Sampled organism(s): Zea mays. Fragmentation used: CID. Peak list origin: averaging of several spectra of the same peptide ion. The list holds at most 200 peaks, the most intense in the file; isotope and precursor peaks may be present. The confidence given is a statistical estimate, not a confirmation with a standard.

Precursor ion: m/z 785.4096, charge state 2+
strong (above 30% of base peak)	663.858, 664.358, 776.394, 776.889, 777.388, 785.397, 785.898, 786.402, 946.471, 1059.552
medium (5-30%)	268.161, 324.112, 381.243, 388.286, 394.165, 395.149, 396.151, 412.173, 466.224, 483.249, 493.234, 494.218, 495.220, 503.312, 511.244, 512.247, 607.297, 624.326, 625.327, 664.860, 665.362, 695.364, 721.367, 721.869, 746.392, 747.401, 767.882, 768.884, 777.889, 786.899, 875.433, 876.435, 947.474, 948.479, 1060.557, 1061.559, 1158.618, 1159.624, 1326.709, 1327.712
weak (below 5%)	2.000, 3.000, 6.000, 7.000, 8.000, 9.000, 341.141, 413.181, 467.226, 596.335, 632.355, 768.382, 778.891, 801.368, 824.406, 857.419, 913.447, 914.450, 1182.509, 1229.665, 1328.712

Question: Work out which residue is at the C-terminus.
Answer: Lysine (K)

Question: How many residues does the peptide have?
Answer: Number of residues: 14.

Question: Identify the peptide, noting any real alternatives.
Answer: QDPAVIAENEDKLK
Reliability: almost certain

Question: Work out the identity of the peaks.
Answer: 785.40 = parent^2, 785.90 = parent^2 13C, 663.86 = y12^2, 776.89 = parent-NH3^2, 664.36 = y12^2 13C, 946.47 = y8, 777.39 = parent-NH3^2 13C, 776.39 = parent-H2O^2, 1059.55 = y9, 786.40 = parent^2 13C2, 1060.56 = y9 13C, 947.47 = y8 13C, 664.86 = y12^2 13C2, 511.24 = b5, 777.89 = parent-NH3^2 13C2, 875.43 = y7, 395.15 = b4-NH3, 494.22 = b5-NH3, 746.39 = y6, 412.17 = b4, 624.33 = b6, 1158.62 = y10, 786.90 = parent^2 13C3, 876.44 = y7 13C, 1326.71 = y12, 324.11 = b3-NH3, 1327.71 = y12 13C, 388.29 = y3, 1061.56 = y9 13C2, 1159.62 = y10 13C, 721.37 = y13^2, 394.17 = b4-H2O, 512.25 = b5 13C, 948.48 = y8 13C2, 493.23 = b5-H2O, 396.15 = b4-NH3 13C, 607.30 = b6-NH3, 665.36 = y12^2 13C3, 381.24 = int(PAVI), 695.36 = b7, 721.87 = y13^2 13C, 625.33 = b6 13C, 483.25 = a5, 503.31 = y4, 495.22 = b5-NH3 13C, 268.16 = int(PAV), 747.40 = y6 13C, 341.14 = b3, 632.36 = y5, 1328.71 = y12 13C2, 1229.67 = y11, 824.41 = b8, 1182.51 = b11, 596.34 = a6, 413.18 = b4 13C, 857.42 = y7-H2O

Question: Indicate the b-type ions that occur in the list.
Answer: b3, b4, b5, b6, b7, b8 and b11.